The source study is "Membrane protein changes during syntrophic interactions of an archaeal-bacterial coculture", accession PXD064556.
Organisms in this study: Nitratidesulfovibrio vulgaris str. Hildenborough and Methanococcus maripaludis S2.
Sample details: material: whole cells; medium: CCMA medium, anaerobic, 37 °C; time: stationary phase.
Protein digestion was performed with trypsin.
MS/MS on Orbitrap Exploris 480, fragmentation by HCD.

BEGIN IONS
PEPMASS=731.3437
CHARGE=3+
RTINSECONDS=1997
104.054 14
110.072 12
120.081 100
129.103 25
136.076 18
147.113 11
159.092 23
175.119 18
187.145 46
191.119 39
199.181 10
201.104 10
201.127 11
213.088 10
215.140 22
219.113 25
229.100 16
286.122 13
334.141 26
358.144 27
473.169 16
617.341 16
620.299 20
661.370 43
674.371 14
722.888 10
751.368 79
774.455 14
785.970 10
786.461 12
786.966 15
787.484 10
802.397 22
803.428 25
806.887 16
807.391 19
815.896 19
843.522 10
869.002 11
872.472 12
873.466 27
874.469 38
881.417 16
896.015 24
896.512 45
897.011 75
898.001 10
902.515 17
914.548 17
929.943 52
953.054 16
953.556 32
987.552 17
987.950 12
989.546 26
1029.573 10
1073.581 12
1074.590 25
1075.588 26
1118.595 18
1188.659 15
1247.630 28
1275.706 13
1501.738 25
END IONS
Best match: FADPMEPDEMDALIERQGK
Assignment confidence: very high
Elemental formula: C93H146N24O33S2 | Theoretical neutral mass: 2190.9926 Da | Matched intensity: 40% | Backbone bonds with an ion: 9 of 18 | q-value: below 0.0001 | Source protein: Energy-dependent translational throttle protein EttA (ettA, Q728L7) | Protein's organism: Nitratidesulfovibrio vulgaris | Observed mass: 2191.009 Da | Order not fixed by the main ion series: F1-A2, P7-M10, A12-I14, E15-G18
Peak identities:
immonium M 104.054
immonium F 120.081
y1-H2O 129.103
y1 147.113
a2 191.119
b2-H2O 201.104
b2 219.113
b3 334.141
int PME 358.144
int DPME 473.169
y5 617.341
y16^3 620.299
y13^2 751.368
y14-H2O^2 806.887
y14-H2O^2 isotope 807.391
y14^2 815.896
y15^2 881.417
y8 914.548
y16^2 929.943
y9 1029.573
y13 1501.738
Probable co-eluting peptide: TIEESGALPFEIR [z=2] - y1 175.119, b2 215.140, y5 661.370, y6 774.455, y8 902.515, y9 989.546, y10 1118.595, y11 1247.630